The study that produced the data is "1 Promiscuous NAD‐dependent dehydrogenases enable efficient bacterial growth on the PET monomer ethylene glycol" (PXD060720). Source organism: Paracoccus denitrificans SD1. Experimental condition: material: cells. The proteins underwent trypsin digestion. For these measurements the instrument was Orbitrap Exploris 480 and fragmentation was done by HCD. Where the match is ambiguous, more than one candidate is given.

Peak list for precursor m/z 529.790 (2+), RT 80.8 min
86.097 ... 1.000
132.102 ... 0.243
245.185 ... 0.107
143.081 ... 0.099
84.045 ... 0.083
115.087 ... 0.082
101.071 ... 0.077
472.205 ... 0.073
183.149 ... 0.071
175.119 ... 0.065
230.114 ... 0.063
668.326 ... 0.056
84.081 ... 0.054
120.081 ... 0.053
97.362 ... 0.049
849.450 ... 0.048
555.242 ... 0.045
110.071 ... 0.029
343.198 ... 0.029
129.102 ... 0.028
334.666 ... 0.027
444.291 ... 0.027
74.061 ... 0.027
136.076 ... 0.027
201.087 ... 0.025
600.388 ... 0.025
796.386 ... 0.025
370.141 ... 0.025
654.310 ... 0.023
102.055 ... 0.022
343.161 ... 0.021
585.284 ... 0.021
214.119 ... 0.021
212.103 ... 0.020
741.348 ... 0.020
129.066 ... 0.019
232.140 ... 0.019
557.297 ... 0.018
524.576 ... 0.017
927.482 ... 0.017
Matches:
- AAAEELTQLI (firm, 99%)
Modifications: none; Chemical formula: C46H79N11O17; Explained intensity: 76%; Bond coverage: 7 of 9; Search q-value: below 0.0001; Protein: Transcriptional regulator, IclR family (Pden_4280, A1BA00); Location: 245-254; Measured neutral mass: 1057.565 Da
Ion assignments: 74.061 imm T, 84.045 imm E-H2O, 86.097 imm L/I, 101.071 imm Q, 102.055 imm E, 115.087 a2, 132.102 y1, 143.081 b2, 201.087 internal AE, 212.103 internal TQ-H2O, 214.119 b3, 230.114 internal TQ, 245.185 y2, 343.161 b4, 343.198 internal LTQ, 472.205 b5, 557.297 a6, 585.284 b6, 668.326 b7-H2O, 796.386 b8-H2O, 927.482 b9